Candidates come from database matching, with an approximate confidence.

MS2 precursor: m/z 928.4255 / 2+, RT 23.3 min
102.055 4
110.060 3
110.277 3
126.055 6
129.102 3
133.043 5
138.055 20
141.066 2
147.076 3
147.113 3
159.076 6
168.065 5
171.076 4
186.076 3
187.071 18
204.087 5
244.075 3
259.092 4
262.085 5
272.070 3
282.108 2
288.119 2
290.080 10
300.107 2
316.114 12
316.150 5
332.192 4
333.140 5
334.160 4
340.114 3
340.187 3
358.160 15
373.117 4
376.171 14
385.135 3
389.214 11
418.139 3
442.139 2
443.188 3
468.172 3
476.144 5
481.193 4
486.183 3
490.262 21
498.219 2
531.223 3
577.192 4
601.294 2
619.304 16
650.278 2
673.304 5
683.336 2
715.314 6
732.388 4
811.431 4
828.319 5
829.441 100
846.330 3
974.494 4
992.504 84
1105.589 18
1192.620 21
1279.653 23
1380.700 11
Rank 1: GEEC(cam)TSSIYPIETGGGAK (secure, 99%)
Mods: carbamidomethylation on C4
Molecular formula: C77H122N20O31S
Theoretical neutral mass: 1854.8306 Da
Mass error: +3.2 ppm
Share of listed intensity explained: 73%
Cleavages seen: 14 of 17
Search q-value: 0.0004
Stretches of unproven order: G1-E2, G15-A17
Fragment assignments: 102.06 immonium E | 129.10 y1-18 | 133.04 immonium C(cam) | 147.11 y1 | 159.08 a2 | 187.07 b2 | 244.08 int C(cam)T-18 | 259.09 int EE | 262.09 int C(cam)T | 272.07 int EC(cam)-18 | 288.12 a3 | 290.08 int EC(cam) | 316.11 b3 | 332.19 y4 | 340.19 int PIE | 389.21 y5 | 476.14 b4 | 490.26 y6 | 577.19 b5 | 601.29 y7-18 | 619.30 y7 | 732.39 y8 | 811.43 y9-18 | 829.44 y9 | 846.33 b8-18 | 974.49 y10-18 | 992.50 y10 | 1105.59 y11 | 1192.62 y12 | 1279.65 y13 | 1380.70 y14

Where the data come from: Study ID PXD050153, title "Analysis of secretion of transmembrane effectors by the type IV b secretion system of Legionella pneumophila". Organism of origin: Legionella pneumophila. Enzyme: trypsin. The instrument was Q Exactive, and the fragmentation method was HCD.